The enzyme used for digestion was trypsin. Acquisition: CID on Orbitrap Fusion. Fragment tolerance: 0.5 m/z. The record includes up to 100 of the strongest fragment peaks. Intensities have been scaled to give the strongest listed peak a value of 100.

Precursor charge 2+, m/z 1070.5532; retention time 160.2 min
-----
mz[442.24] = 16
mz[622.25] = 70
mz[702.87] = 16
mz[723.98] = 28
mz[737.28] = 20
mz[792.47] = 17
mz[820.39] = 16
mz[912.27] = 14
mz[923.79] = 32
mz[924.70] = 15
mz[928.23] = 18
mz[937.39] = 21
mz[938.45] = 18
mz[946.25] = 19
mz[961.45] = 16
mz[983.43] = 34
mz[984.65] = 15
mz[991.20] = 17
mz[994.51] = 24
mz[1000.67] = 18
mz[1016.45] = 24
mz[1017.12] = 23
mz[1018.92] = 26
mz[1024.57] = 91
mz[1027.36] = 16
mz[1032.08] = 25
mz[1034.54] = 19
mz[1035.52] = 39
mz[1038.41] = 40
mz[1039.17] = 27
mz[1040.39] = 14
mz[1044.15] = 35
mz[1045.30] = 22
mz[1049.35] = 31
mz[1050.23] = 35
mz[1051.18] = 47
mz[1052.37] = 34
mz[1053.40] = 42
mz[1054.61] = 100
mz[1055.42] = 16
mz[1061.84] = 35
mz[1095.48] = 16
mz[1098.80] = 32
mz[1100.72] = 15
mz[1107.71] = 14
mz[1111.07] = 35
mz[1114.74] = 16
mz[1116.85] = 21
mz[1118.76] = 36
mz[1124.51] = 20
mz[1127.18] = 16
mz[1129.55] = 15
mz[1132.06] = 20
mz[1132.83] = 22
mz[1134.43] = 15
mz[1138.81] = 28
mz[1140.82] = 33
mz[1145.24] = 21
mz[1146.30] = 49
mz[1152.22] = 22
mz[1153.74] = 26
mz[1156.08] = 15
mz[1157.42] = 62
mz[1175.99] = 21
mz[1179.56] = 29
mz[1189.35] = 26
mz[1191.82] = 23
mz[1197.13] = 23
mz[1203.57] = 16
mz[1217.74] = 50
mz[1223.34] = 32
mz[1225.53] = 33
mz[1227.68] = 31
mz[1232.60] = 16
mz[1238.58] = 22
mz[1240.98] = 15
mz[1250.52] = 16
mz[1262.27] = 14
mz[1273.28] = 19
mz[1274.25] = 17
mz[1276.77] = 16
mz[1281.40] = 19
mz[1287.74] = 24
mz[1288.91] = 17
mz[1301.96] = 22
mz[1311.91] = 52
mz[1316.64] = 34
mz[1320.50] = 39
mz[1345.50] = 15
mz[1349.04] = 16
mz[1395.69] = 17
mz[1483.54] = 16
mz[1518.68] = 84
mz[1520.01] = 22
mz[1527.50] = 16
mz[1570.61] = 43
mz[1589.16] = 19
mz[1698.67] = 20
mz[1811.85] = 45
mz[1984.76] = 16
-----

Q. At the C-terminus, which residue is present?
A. Arginine, symbol R.

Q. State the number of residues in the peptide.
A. Peptide length = 17 residues.

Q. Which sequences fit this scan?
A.
1. (tmt)-VLQSYYYAVSDFSVGGR - 99%

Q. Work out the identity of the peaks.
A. 1518.68 is b11+, 622.25 is y6+, 1157.42 is y11+, 1811.85 is y16+, 1570.61 is y14+, 1320.50 is y12+, 1061.84 is precursor-H2O++, 1316.64 is b9+, 983.43 is b6+, 994.51 is y10+, 737.28 is y7+, 1698.67 is y15+, 792.47 is a5+, 820.39 is b5+, 1483.54 is y13+, 442.24 is b2+, 1129.55 is b7-NH3+

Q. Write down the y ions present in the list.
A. y6, y7, y10, y11, y12, y13, y14, y15 and y16.

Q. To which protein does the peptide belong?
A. Laminin subunit gamma-3 (LAMC3, Q9Y6N6), residues 254 to 270.

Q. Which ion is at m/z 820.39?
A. m/z 820.39 is identified as b5+, representing the first 5 residues (VLQSY), charge 1+.

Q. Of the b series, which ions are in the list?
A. b2, b5, b6, b9 and b11.